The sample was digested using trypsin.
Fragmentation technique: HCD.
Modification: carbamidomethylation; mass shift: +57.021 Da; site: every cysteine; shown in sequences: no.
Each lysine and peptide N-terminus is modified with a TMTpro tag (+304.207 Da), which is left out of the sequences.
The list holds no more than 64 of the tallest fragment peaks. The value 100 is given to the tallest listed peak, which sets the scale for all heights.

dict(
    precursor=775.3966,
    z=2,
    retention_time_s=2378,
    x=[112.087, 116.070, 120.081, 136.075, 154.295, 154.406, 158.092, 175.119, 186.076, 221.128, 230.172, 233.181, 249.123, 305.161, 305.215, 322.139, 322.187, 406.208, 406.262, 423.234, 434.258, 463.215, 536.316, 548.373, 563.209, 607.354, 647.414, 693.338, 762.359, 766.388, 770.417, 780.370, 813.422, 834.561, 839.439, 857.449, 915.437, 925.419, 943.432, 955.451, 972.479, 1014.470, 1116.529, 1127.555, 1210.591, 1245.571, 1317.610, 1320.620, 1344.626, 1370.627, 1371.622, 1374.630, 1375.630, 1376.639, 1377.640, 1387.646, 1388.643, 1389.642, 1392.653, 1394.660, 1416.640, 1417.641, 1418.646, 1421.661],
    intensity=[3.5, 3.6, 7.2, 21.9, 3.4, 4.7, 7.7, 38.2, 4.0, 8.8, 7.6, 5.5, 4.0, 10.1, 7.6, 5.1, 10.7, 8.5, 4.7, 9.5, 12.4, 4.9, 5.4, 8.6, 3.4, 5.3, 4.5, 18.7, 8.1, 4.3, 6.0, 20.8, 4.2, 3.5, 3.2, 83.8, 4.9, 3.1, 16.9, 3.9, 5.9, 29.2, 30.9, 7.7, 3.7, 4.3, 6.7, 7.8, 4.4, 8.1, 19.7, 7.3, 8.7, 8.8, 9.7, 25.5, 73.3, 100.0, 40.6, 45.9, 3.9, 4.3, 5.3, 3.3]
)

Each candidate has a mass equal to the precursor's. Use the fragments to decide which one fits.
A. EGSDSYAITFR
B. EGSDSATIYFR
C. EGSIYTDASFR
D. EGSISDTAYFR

Result: A, EGSDSYAITFR.

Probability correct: 99%
Ions assigned: y1 at 175.119 | y2 at 322.187 | y3 at 423.234 | y4 at 536.316 | y5 at 607.354 | y6 at 770.417 | y7 at 857.449 | y8 at 972.479 | y10 at 1116.529 | b1 at 434.258 | b4 at 693.338 | b5 at 780.370 | b6 at 943.432 | b7 at 1014.470 | b8 at 1127.555 | y1-NH3 at 158.092 | y2-NH3 at 305.161 | y3-NH3 at 406.208 | y7-H2O at 839.439 | y8-NH3 at 955.451 | b5-H2O at 762.359 | b6-H2O at 925.419 | b9-H2O at 1210.591 | a1 at 406.262 | a6 at 915.437 | prec-H2O++ at 766.388 | int(TF-CO) at 221.128 | int(TF) at 249.123 | int(SYA) at 322.139 | immonium R-NH3 at 112.087 | immonium F at 120.081 | immonium Y at 136.075 | whole tag at 305.215